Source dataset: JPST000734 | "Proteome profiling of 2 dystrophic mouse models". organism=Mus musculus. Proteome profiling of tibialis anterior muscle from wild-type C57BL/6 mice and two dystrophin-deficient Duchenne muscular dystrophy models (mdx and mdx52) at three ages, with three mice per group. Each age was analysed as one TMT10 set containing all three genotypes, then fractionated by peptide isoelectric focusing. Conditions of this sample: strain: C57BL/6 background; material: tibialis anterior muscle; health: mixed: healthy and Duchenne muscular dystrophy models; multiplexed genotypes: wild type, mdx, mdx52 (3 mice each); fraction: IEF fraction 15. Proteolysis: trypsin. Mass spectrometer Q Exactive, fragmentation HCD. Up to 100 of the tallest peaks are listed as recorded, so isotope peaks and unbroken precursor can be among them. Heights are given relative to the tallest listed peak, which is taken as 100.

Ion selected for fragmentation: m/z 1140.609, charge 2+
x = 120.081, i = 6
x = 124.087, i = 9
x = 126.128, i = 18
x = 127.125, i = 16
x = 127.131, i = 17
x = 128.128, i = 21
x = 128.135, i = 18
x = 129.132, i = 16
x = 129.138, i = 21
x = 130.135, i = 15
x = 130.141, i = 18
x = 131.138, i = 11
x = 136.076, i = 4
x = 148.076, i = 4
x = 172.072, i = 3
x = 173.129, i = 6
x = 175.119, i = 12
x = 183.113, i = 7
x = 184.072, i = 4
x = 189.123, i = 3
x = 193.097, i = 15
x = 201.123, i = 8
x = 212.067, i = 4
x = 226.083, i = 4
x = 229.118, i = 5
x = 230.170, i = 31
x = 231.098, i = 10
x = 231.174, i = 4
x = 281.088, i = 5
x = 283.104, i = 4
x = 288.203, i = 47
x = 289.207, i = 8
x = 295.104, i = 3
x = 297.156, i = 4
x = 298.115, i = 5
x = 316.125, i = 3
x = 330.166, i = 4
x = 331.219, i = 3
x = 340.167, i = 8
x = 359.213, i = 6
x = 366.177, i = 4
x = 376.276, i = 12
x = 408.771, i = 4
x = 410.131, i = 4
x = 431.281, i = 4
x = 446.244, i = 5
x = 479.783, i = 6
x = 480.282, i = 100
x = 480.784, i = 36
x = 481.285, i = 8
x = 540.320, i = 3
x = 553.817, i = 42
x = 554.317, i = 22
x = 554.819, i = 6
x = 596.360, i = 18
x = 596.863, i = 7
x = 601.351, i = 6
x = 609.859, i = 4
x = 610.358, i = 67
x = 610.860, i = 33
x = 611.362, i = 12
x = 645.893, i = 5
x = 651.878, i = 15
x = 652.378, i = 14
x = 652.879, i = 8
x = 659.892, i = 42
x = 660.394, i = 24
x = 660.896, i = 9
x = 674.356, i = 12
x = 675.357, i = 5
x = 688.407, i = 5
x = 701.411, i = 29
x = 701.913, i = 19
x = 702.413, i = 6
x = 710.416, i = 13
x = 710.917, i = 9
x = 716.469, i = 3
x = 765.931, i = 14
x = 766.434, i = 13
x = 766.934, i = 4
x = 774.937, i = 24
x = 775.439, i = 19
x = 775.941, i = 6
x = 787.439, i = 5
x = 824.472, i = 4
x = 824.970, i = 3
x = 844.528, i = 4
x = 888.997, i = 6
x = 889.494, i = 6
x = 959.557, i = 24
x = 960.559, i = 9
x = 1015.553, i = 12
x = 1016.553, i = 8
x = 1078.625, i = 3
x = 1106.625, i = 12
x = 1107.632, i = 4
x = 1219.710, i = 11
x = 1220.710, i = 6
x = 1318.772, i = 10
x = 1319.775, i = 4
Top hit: (+229.16)-EK(+229.16)GADFLVTEVENGGSLG (99%)
Modifications: a TMT 6/10/11-plex tag on the N-terminus and a TMT 6/10/11-plex tag on K2
Calculated mass: 2279.2051 Da
Cleavages seen: 12 of 17
Species: Mus musculus
Measured neutral mass: 2279.203 Da
Termini: one end was not made by the enzyme
Residues the ladder does not order: G3-A4, N13-S16, L17-G18
Interpreted peaks: {"120.081": "F immonium", "126.128": "tag reporter", "127.125": "tag reporter", "127.131": "tag reporter", "128.128": "tag reporter", "128.135": "tag reporter", "129.132": "tag reporter", "129.138": "tag reporter", "130.135": "tag reporter", "130.141": "tag reporter", "131.138": "tag reporter", "189.123": "y(2)", "230.170": "intact tag", "231.174": "intact tag isotope", "316.125": "internal-NGGS", "330.166": "internal-VTE", "331.219": "a(1)", "359.213": "b(1)", "601.351": "internal-K(+229.16)GAD", "701.411": "b(9)-H2O(2+)", "701.913": "b(9)-H2O(2+) isotope", "702.413": "b(9)-H2O(2+) 2nd isotope", "710.416": "b(9)(2+)", "710.917": "b(9)(2+) isotope", "716.469": "b(2)", "765.931": "b(10)-H2O(2+)", "766.434": "b(10)-H2O(2+) isotope", "766.934": "b(10)-H2O(2+) 2nd isotope", "774.937": "b(10)(2+)", "775.439": "b(10)(2+) isotope", "775.941": "b(10)(2+) 2nd isotope", "824.472": "b(11)(2+)", "824.970": "b(11)(2+) isotope", "844.528": "b(4)", "888.997": "b(12)(2+)", "889.494": "b(12)(2+) isotope", "959.557": "b(5)", "960.559": "b(5) isotope", "1078.625": "a(6)", "1106.625": "b(6)", "1107.632": "b(6) isotope", "1219.710": "b(7)", "1220.710": "b(7) isotope", "1318.772": "b(8)", "1319.775": "b(8) isotope"}